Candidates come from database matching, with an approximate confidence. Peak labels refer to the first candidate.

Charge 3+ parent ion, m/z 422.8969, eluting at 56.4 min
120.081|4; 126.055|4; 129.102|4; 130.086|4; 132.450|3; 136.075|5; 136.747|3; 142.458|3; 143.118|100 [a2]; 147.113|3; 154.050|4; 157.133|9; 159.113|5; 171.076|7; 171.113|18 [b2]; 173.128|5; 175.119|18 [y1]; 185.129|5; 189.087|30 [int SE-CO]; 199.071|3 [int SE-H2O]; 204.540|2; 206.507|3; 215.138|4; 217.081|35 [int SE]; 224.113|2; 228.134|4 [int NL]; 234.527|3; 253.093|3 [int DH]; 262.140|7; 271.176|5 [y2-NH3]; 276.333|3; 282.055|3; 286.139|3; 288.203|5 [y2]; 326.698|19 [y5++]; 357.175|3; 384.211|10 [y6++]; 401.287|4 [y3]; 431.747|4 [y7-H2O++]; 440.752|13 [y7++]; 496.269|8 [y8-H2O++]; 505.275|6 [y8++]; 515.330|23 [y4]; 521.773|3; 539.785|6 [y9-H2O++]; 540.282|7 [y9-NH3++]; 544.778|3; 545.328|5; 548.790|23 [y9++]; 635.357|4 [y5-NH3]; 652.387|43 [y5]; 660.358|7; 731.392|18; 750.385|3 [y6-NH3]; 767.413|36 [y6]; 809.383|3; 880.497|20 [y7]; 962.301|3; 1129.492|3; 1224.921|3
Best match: AVSELDHNLLR (confidence 0.99)
Molecular formula: C54H91N17O18
Calculated monoisotopic mass: 1265.6728 Da
Peptide ends: one end was not made by the enzyme

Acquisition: The sample derives from Marchantia polymorpha. The protease here was trypsin. The mass spectrometer used was Orbitrap Exploris 480, with HCD as the fragmentation method.